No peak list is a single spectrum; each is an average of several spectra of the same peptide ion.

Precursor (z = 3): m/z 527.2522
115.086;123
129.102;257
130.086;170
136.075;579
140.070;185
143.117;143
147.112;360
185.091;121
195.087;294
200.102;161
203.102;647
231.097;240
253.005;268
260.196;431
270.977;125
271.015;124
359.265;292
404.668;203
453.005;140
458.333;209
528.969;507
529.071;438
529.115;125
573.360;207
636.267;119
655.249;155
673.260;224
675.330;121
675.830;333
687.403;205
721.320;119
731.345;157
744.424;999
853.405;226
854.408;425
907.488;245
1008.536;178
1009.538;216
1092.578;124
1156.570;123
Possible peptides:
1) TEGHM(+15.99)TYGNDVVLK: firm, 99%
PTMs: oxidation on M5 | Formula: C67H106N18O24S | Calculated monoisotopic mass: 1578.7348 Da
Annotation: 744.424 -> y7, 203.102 -> a2, 136.075 -> immonium Y, 260.196 -> y2, 147.112 -> y1, 195.087 -> GH internal, 359.265 -> y3, 129.102 -> y1-H2O, 907.488 -> y8, 231.097 -> b2, 673.260 -> b6, 1009.538 -> y9 isotope, 458.333 -> y4, 573.360 -> y5, 687.403 -> y6, 1008.536 -> y9, 130.086 -> y1-NH3, 655.249 -> b6-H2O, 675.330 -> y12²⁺

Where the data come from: Biological source: Homo sapiens. The spectra were recorded with HCD fragmentation.